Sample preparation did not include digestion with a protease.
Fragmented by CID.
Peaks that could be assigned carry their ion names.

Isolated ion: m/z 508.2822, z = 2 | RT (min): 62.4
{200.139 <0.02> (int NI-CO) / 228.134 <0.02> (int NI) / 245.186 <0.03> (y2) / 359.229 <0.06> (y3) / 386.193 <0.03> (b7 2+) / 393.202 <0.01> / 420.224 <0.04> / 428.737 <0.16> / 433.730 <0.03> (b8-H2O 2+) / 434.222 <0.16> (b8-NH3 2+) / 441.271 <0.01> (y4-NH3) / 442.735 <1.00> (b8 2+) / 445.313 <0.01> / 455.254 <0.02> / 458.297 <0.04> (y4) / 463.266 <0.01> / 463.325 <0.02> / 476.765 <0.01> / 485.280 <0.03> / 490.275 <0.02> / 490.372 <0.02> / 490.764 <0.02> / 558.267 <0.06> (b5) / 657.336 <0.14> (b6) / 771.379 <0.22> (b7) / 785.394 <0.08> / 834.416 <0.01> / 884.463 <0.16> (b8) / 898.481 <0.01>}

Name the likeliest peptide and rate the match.
SHSFVVNIL - near certain